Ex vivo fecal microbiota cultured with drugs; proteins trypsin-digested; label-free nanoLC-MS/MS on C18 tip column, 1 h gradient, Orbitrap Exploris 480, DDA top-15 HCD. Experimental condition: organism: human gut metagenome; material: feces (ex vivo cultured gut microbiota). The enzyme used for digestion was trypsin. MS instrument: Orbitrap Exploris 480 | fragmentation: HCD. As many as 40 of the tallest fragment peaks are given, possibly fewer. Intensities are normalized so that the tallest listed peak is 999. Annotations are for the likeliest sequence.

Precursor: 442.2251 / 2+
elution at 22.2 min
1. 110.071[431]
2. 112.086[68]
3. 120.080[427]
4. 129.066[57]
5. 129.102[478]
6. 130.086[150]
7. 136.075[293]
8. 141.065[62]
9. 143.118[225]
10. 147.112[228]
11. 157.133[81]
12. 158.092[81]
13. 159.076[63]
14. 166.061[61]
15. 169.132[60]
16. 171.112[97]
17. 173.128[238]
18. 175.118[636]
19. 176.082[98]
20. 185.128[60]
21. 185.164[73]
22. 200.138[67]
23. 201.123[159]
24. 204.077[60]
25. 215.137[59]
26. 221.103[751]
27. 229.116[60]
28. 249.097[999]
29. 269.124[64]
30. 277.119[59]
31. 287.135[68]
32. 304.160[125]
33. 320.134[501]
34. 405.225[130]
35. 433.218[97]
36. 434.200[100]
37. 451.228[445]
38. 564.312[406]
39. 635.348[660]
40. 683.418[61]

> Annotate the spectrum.
b2 = 249.097, a2 = 221.103, y5 = 635.348, y1 = 175.118, b3 = 320.134, y3 = 451.228, imm(H) = 110.071, imm(F) = 120.080, y4 = 564.312, a4 = 405.225, y2 = 304.160, y3-NH3 = 434.200, b4 = 433.218, internal AI-CO = 157.133, y1-NH3 = 158.092, imm(R-NH3) = 112.086, y2-NH3 = 287.135, internal AI = 185.128, internal FE = 277.119

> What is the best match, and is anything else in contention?
(-17.03)-QHAIFER
Est. probability: 99%

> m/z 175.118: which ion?
Identity of m/z 175.118: y1 - the last residue (R), charge 1+.

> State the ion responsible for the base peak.
The peak at m/z 249.097 comes from b2, that is, the first 2 residues (QH), charge 1+.

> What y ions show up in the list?
y1, y2, y3, y4 and y5.

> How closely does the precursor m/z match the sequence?
+1.0 ppm, based on a calculated m/z of 442.2247.